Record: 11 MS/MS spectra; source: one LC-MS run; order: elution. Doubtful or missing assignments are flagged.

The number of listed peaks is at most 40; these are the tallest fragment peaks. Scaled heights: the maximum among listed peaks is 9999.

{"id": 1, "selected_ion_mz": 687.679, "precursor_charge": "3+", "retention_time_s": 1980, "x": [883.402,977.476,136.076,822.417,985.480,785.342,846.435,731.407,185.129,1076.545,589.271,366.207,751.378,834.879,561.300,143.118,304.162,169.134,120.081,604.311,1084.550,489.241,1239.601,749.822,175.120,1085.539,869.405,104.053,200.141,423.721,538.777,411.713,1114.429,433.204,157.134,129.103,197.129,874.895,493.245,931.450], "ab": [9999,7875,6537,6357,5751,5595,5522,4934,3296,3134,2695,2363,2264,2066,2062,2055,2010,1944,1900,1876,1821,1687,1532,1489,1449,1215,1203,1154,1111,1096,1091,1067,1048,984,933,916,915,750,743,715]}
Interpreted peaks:
y1+: 175.120
y2+: 304.162
y3+: 433.204
y4+: 561.300
y6+: 731.407
y6++: 366.207
y7+: 846.435
y7++: 423.721
y8+: 977.476
y8++: 489.241
y9+: 1076.545
y9++: 538.777
y10+: 1239.601
y16++: 931.450
b2+: 200.141
b6+: 604.311
b7+: 751.378
b8+: 822.417
b8++: 411.713
b9+: 985.480
b9++: 493.245
b10+: 1084.550
imm. M: 104.053
imm. F: 120.081
imm. Y: 136.076
Rank 1: GK(+14.02)AGFEFAYVMDGLKEER
Chance of being right: 0.85

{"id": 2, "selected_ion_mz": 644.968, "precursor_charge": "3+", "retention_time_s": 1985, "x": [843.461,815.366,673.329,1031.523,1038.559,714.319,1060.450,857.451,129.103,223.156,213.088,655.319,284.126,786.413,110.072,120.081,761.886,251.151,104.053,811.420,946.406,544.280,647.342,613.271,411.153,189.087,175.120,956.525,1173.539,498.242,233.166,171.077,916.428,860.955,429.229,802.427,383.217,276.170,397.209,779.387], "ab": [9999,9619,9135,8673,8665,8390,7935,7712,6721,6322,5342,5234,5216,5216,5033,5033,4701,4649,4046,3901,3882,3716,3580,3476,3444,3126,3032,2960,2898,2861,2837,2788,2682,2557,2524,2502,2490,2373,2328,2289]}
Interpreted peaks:
y1+: 175.120
y3+: 383.217
y4+: 498.242
y6+: 714.319
y7+: 815.366
y8+: 946.406
y9+: 1060.450
y10+: 1173.539
b4-H2O+: 411.153
a2+: 189.087
int. PDA: 284.126
int. PDAL: 397.209
int. PDALF: 544.280
imm. M: 104.053
imm. H: 110.072
imm. F: 120.081
Rank 1: ESPDALFINMTTDDAHR
Chance of being right: 0.99

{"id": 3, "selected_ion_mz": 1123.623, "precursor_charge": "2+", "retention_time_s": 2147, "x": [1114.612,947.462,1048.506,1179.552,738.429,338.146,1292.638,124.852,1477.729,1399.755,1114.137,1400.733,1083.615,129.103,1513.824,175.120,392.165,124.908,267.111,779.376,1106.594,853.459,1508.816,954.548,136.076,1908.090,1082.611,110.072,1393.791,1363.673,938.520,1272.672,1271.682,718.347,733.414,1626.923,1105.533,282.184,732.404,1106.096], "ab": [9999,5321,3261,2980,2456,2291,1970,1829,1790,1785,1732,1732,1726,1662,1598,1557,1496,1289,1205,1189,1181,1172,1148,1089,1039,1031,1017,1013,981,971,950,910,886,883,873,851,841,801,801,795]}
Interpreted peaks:
y1+: 175.120
y10+: 1082.611
b2+: 267.111
b3+: 338.146
b7+: 732.404
b17+: 1626.923
imm. H: 110.072
b7+ 13C: 733.414
y10+ 13C: 1083.615
Rank 1: EHAPIAILGAGMPVVVAHSFAR picked at isotope +3
Chance of being right: 0.55

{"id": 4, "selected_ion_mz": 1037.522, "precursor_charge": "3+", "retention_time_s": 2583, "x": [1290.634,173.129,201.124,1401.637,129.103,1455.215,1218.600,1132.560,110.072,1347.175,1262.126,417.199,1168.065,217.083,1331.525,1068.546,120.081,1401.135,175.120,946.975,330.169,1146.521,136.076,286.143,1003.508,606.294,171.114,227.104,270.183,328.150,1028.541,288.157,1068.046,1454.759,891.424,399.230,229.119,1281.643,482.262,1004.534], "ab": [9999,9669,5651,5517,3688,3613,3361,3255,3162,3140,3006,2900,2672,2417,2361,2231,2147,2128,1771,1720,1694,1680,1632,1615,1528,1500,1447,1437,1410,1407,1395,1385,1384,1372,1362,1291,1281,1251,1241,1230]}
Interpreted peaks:
y6+: 606.294
y13+: 1454.759
y17++: 946.975
y18++: 1003.508
y19++: 1068.046
y20++: 1132.560
y21++: 1168.065
y22++: 1218.600
y23++: 1262.126
y24++: 1290.634
y25++: 1347.175
y27++: 1455.215
b2+: 201.124
b3+: 288.157
b4+: 417.199
y1-H2O+: 129.103
y24-H2O++: 1281.643
a2+: 173.129
int. LG: 171.114
int. SE: 217.083
int. SEL: 330.169
imm. H: 110.072
imm. F: 120.081
imm. Y: 136.076
y19++ 13C: 1068.546
Rank 1: TVSELGSTAEEIFAGYHDVQQKLGAEAMK picked at isotope +1
Chance of being right: 0.90

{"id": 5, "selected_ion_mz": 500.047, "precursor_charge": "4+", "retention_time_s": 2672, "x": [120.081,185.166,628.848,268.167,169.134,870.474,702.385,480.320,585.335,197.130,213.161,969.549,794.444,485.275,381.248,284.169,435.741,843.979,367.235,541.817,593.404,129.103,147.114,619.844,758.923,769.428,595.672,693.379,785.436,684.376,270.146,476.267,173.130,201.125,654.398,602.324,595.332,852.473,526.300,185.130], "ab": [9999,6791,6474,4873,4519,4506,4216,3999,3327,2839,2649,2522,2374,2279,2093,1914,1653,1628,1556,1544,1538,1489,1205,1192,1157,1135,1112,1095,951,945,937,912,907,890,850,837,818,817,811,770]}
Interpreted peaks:
y1+: 147.114
y2+: 284.169
y4+: 526.300
y5+: 654.398
y6+: 769.428
y7+: 870.474
y7++: 435.741
y8+: 969.549
y8++: 485.275
y9++: 541.817
y10++: 585.335
y11++: 628.848
y12++: 702.385
y13++: 758.923
y14++: 794.444
y15++: 843.979
y16+++: 595.332
b2+: 213.161
b5+: 480.320
b6+: 593.404
y1-H2O+: 129.103
y7-H2O+: 852.473
y8-H2O++: 476.267
y11-H2O++: 619.844
y12-H2O++: 693.379
y14-H2O++: 785.436
a2+: 185.166
int. PV-CO: 169.134
int. SL-CO: 173.130
int. AL: 185.130
int. PV: 197.130
int. SL: 201.125
int. PVA: 268.167
imm. F: 120.081
y16+++ 13C: 595.672
Rank 1: VLPVALFSSLVTDKLEHK picked at isotope +1
Chance of being right: 0.99

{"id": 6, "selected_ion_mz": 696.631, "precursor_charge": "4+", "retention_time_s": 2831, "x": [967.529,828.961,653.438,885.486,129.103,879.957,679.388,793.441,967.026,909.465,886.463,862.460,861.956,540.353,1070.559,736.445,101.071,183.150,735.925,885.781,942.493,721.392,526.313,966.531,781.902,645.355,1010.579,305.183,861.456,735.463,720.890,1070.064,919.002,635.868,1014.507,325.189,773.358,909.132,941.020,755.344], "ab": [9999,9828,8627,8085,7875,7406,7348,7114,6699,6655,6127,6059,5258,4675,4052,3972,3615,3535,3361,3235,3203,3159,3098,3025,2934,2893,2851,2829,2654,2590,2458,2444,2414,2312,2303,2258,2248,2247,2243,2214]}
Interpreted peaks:
y4+: 526.313
y8+: 1010.579
y10++: 635.868
y11++: 679.388
y12++: 735.925
y13++: 793.441
y14++: 828.961
b9+: 773.358
b11+: 1014.507
y16-NH3++: 941.020
b9-H2O+: 755.344
imm. Q: 101.071
Rank 1: SGAGTWGVGLQLADISFIENLKHTLR
Chance of being right: 0.90

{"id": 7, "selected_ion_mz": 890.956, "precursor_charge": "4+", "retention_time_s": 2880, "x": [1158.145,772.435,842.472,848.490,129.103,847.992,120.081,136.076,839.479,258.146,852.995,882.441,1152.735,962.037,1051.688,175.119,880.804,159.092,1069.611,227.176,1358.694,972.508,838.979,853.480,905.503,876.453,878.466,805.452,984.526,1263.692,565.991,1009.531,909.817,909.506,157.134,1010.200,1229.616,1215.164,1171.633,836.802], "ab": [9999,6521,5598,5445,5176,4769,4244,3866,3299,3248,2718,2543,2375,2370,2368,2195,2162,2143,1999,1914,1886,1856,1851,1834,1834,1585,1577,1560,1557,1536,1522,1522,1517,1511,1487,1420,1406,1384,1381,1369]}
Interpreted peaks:
y1+: 175.119
y14++: 847.992
y15++: 905.503
y16++: 962.037
y22+++: 842.472
y24+++: 909.506
y26+++: 1009.531
y14-H2O++: 838.979
y14-NH3++: 839.479
imm. F: 120.081
imm. W: 159.092
y14++ 13C: 848.490
Rank 1: AADEFNWSNPSGFTLIDPVVVDLDRVRLEER picked at isotope +1
Chance of being right: 0.35
Other contenders: AADEFNWSN(+0.98)PSGFTLIDPVVVDLDRVRLEER (0.10); AADEFN(+0.98)WSNPSGFTLIDPVVVDLDRVRLEER (0.10)

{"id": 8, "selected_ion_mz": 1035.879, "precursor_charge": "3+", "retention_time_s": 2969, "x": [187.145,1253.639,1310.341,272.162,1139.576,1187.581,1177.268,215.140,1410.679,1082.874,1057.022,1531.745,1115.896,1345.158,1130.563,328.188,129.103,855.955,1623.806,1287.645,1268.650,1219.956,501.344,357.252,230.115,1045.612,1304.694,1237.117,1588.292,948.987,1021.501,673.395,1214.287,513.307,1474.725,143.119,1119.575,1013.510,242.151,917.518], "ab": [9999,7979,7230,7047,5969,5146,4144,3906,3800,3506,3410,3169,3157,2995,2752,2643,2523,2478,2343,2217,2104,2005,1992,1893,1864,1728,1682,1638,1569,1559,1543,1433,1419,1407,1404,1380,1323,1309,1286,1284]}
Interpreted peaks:
y23++: 1268.650
b3+: 328.188
y1-H2O+: 129.103
y13-H2O+: 1474.725
Rank 1: LDVLQAEVDLSKAETDFIKAENALDTQK picked at isotope +1
Chance of being right: 0.25

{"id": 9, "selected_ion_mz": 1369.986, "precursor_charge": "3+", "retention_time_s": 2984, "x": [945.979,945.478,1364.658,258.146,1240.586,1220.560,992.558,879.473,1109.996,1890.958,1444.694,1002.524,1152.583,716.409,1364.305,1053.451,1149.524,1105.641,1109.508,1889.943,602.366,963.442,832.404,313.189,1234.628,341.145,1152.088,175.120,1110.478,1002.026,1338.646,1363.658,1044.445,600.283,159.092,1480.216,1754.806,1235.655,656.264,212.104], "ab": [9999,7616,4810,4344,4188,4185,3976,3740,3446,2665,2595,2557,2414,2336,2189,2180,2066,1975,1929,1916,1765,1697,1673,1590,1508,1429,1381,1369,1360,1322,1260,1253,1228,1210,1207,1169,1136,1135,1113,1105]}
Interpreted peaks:
y1+: 175.120
y5+: 602.366
y6+: 716.409
y7+: 879.473
y8+: 992.558
y9+: 1105.641
y15+: 1889.943
y15++: 945.478
y16++: 1002.026
y18++: 1152.583
y21++: 1338.646
y23++: 1444.694
y24++: 1480.216
y28++: 1754.806
b3+: 258.146
b6+: 600.283
b9+: 963.442
b10+: 1149.524
b11+: 1220.560
b18++: 1053.451
b19++: 1109.996
b18-H2O++: 1044.445
parent-NH3+++: 1364.305
int. PN: 212.104
int. PDQ: 341.145
imm. W: 159.092
y15++ 13C: 945.979
y16++ 13C: 1002.524
y15+ 13C: 1890.958
Rank 1: SLGMPNPHEWAPDQEDWN(+0.98)LPENWEEILYNGLKER
Chance of being right: 0.50
Other contenders: SLGMPNPHEWAPDQ(+0.98)EDWNLPENWEEILYNGLKER (0.35)

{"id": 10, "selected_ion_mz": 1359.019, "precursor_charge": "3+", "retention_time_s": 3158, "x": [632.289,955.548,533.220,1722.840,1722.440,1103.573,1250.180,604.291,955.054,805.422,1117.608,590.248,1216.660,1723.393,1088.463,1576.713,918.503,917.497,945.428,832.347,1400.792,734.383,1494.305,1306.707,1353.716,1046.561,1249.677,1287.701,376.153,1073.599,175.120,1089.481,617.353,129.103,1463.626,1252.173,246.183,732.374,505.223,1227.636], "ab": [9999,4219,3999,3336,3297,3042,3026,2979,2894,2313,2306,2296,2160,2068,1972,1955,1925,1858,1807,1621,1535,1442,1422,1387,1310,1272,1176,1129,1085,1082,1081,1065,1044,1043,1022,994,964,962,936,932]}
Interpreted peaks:
y2+: 246.183
y5+: 617.353
y6+: 732.374
y8+: 917.497
y9+: 1103.573
y10+: 1216.660
y12+: 1400.792
y17++: 955.054
y22++: 1249.677
b4+: 533.220
b5+: 632.289
b9+: 1088.463
b12+: 1463.626
b13+: 1576.713
y1-H2O+: 129.103
a4+: 505.223
a5+: 604.291
int. PYD: 376.153
int. PTEFD: 590.248
y8+ 13C: 918.503
y17++ 13C: 955.548
y22++ 13C: 1250.180
Rank 1: MYTHVPTEEPYDIPTEFDPNLALAIIWGKDLEEVK picked at isotope +1
Chance of being right: 0.50
Other contenders: MYTHVPTEEPYDIPTEFDPN(+0.98)LALAIIWGKDLEEVK (0.35)

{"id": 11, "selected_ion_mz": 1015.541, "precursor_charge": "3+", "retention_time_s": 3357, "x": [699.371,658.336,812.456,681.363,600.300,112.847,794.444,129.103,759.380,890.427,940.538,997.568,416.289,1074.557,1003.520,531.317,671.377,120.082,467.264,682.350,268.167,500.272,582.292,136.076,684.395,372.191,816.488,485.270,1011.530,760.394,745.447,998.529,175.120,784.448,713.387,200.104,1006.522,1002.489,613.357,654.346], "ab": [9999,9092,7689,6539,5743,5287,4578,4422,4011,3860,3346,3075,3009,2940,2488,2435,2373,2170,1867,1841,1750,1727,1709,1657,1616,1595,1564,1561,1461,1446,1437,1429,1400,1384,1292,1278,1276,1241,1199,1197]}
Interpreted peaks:
y1+: 175.120
y6+: 658.336
y7+: 759.380
y8+: 890.427
y9+: 1003.520
y10+: 1074.557
b11+: 1011.530
int. PLG: 268.167
imm. F: 120.082
Rank 1: ALAVNVSDVAAMGGVPLGFSLALMTPPGMTR picked at isotope +1
Chance of being right: 0.60

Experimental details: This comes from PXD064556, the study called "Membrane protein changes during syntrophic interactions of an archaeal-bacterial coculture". The study covers Nitratidesulfovibrio vulgaris str. Hildenborough and Methanococcus maripaludis S2. Experimental condition: material: whole cells; medium: CCMA medium, anaerobic, 37 °C; time: stationary phase. Proteins were digested with trypsin. MS2 spectra: HCD, acquired on Orbitrap Exploris 480.